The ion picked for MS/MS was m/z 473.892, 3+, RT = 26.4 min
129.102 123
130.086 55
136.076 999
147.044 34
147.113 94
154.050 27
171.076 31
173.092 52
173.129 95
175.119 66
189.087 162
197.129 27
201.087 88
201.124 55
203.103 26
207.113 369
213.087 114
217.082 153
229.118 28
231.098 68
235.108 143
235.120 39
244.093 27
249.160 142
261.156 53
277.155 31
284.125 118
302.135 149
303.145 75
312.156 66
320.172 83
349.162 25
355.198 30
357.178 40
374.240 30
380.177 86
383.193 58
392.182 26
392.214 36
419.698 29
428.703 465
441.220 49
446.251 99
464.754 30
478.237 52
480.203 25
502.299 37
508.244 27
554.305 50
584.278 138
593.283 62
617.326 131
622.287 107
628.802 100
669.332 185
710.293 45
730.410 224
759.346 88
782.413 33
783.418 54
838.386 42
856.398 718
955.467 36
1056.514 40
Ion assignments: 147.113: y1 +K, 508.244: y4 +MTE, 622.287: y5 +N, 759.346: y6 +H, 380.177: y6²⁺, 856.398: y7 +P, 428.703: y7²⁺, 955.467: y8 +V, 478.237: y8²⁺, 1056.514: y9 +T, 593.283: y10²⁺ +E, 628.802: y11²⁺ +A, 235.108: b2 +YA, 129.102: y1-H2O, 130.086: y1-NH3, 838.386: y7-H2O, 419.698: y7-H2O²⁺, 584.278: y10-H2O²⁺, 207.113: a2, 173.092: int. AE-CO, 173.129: int. TV-CO, 197.129: int. VP, 201.087: int. AE, 201.124: int. TV, 203.103: int. ET-CO, 213.087: int. ET-H2O, 231.098: int. ET, 235.120: int. PH, 284.125: int. AET-H2O, 302.135: int. AET, 349.162: int. PHN, 480.203: int. PHNM, 710.293: int. PHNMTE, 136.076: immonium Y
Plausible peptides:
- YAETVPHNMTEK: 99%
Modifications: none
Calculated mass: 1418.6500 Da
Bonds covered: 9 of 11
Observed mass: 1418.654 Da
Order not fixed by the main ion series: M9-E11
Probable co-eluting peptide: YLDIHER [z=2] - 175.119: y1, 277.155: b2, 392.182: b3, 441.220: y3, 554.305: y4, 669.332: y5, 782.413: y6

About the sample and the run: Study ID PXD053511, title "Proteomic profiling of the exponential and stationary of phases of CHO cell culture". Source organism: Cricetulus griseus. The proteins were cleaved with trypsin. MS2 spectra: HCD, acquired on Orbitrap Eclipse.